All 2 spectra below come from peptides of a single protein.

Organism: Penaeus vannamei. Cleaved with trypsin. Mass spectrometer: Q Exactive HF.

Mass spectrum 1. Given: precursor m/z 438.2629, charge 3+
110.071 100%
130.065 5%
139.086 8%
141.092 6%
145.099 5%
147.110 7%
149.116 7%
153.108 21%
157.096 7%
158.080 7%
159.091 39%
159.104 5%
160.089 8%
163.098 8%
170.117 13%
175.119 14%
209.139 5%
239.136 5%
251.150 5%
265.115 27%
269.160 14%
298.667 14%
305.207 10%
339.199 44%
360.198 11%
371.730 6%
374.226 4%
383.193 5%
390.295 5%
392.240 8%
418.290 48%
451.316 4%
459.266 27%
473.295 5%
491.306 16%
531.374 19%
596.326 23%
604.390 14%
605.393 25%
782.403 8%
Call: (itraq8)-LIWHVNAR
Est. probability: 99%
Could also be: none found
Peak labels: [(110.071, "immonium H"), (159.091, "immonium W"), (459.266, "y4"), (596.326, "y5"), (531.374, "b2"), (175.119, "y1"), (298.667, "y5 2+"), (360.198, "y3"), (782.403, "y6"), (383.193, "y6-NH3 2+")]

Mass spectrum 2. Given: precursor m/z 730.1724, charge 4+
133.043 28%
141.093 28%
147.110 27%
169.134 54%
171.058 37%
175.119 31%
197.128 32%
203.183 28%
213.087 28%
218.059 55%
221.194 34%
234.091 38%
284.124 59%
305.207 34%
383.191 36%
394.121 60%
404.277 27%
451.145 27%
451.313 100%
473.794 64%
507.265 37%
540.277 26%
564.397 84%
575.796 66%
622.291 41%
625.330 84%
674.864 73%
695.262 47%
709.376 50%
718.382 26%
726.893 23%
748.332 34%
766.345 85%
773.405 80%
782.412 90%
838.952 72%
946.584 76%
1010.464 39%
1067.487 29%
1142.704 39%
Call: (itraq8)-VTDHQGHAVVSQLVPVPDAVLK(itraq8)
Est. probability: 99%
Could also be: none found
Peak labels: [(451.313, "y1"), (782.412, "b12 2+"), (564.397, "y2"), (625.330, "b9 2+"), (773.405, "b12-H2O 2+"), (946.584, "y6"), (674.864, "b10 2+"), (838.952, "b13 2+"), (575.796, "b8 2+"), (473.794, "y6 2+"), (284.124, "internal PDA"), (169.134, "internal VP-CO"), (709.376, "b11-H2O 2+"), (1142.704, "y8"), (383.191, "internal VPDA"), (197.128, "internal VP"), (213.087, "internal PD"), (404.277, "b1"), (718.382, "b11 2+"), (540.277, "b7 2+")]

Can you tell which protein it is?
Alpha-mannosidase (C7M84_021358, A0A3R7QZR3).

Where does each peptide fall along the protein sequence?
LIWHVNAR (338-345), VTDHQGHAVVSQLVPVPDAVLK (545-566).

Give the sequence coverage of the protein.
Coverage by residue: 30 of 1045 (3%).